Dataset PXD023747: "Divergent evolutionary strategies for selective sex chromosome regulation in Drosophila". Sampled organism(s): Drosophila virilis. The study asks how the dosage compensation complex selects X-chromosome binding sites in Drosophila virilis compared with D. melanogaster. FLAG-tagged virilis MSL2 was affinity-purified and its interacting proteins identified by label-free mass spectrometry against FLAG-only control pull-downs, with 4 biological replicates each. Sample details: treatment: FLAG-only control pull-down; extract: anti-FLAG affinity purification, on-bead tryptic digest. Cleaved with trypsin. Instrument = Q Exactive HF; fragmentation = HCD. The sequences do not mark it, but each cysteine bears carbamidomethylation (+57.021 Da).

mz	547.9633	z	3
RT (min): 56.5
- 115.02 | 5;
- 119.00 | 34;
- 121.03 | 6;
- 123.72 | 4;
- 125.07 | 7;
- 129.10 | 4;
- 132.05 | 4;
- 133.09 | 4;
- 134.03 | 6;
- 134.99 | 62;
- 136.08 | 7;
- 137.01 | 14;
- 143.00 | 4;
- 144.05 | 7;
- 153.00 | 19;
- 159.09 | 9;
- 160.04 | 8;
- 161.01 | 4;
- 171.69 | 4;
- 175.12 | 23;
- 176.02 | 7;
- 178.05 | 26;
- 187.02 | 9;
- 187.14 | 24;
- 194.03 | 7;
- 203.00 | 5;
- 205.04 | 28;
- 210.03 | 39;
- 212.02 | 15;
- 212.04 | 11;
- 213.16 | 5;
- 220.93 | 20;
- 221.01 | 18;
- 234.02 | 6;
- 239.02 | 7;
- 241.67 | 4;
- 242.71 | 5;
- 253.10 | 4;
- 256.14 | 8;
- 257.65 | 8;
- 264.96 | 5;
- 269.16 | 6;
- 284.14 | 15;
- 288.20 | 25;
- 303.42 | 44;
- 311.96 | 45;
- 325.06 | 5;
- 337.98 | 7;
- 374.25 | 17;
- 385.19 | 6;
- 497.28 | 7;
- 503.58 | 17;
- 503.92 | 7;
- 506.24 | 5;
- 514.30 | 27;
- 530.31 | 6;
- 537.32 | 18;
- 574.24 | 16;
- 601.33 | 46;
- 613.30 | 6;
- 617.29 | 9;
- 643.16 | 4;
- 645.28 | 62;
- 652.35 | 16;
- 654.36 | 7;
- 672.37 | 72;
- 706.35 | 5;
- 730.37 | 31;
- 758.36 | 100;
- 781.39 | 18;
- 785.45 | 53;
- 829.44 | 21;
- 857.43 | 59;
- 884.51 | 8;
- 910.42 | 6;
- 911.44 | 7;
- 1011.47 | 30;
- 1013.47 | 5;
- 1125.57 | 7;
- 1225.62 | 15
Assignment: RMDNGALVLASPEIR
Match confidence: 99%
Theoretical neutral mass: 1640.8668 Da | Precursor mass error: +0.8 ppm | Intensity explained: 42% | Cleavages seen: 9 of 14 | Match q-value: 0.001 | Protein: Exosome complex exonuclease RRP44 (Dvir\GJ23805, B4LXN5) | Organism: Drosophila virilis | Precursor neutral mass: 1640.868 Da | Order taken from the database: R1-G5, P12-E13
Peaks accounted for:
175.12	y1
257.65	y4++
288.20	y2
497.28	y4-NH3
514.30	y4
574.24	b5
601.33	y5
617.29	a6
645.28	b6
654.36	y6-H2O
672.37	y6
730.37	a7
758.36	b7
785.45	y7
829.44	a8
857.43	b8
884.51	y8